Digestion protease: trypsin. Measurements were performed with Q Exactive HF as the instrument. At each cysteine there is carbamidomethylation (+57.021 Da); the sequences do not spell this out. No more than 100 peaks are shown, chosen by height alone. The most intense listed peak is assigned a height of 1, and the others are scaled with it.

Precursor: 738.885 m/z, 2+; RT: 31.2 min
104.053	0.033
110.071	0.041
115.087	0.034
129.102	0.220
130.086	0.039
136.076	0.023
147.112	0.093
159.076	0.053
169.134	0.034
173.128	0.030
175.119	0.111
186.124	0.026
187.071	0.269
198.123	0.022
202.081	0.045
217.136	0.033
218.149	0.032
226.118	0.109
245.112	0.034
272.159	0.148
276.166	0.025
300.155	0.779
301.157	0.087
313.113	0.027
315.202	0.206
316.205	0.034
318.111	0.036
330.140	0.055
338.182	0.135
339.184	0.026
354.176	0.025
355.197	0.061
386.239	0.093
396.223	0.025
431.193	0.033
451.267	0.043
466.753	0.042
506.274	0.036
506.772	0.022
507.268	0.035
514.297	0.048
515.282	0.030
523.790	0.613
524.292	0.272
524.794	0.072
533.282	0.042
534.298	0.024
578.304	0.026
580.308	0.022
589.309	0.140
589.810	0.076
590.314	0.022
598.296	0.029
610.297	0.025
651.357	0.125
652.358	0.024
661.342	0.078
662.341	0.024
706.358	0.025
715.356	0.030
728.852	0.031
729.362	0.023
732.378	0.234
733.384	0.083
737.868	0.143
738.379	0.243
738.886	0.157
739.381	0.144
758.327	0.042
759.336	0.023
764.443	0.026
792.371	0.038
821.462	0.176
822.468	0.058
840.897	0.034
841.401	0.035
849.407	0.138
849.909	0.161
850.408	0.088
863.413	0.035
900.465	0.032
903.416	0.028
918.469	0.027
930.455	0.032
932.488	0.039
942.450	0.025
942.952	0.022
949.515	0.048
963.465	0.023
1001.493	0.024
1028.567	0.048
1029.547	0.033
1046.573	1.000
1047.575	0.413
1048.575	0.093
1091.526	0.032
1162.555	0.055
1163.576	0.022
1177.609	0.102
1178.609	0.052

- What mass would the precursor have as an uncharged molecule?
  1475.755 Da, which is the difference m/z − 1.00728 multiplied by 2.

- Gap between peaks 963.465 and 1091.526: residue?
  Measured gap 128.061 versus residue mass 128.059: a match to glutamine (Q).

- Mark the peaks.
  104.053 (Imm-M); 110.071 (Imm-H); 129.102 (y1-H2O); 130.086 (y1-NH3); 147.112 (y1); 159.076 (a2); 187.071 (b2); 198.123 (PQ-CO internal); 218.149 (y2); 226.118 (PQ internal); 272.159 (a3); 300.155 (b3); 301.157 (b3 13C); 315.202 (y3); 316.205 (y3 13C); 386.239 (y4); 396.223 (PQGL internal); 431.193 (b4); 466.753 (y9-NH3²⁺); 514.297 (y5); 515.282 (y10-NH3²⁺); 523.790 (y10²⁺); 524.292 (y10²⁺ 13C); 524.794 (y10²⁺ 13C2); 533.282 (PQGLH internal); 589.309 (y11²⁺); 589.810 (y11²⁺ 13C); 590.314 (y11²⁺ 13C2); 651.357 (y6); 652.358 (y6 13C); 661.342 (PQGLHQ internal); 662.341 (PQGLHQ internal 13C); 738.886 (p²⁺); 739.381 (p²⁺ 13C); 764.443 (y7); 821.462 (y8); 822.468 (y8 13C); 932.488 (y9-NH3); 949.515 (y9); 963.465 (b9); 1029.547 (y10-NH3); 1046.573 (y10); 1047.575 (y10 13C); 1048.575 (y10 13C2); 1091.526 (b10); 1162.555 (b11); 1177.609 (y11); 1178.609 (y11 13C)

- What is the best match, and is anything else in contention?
  GEIMPQGLHQAPAK (near certain)

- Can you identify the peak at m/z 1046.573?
  The peak at m/z 1046.573 belongs to y10, i.e. the last 10 residues (PQGLHQAPAK), charge 1+.

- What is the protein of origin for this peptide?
  60S ribosomal protein L13 (100116342, K7IV97), residues 150 to 163.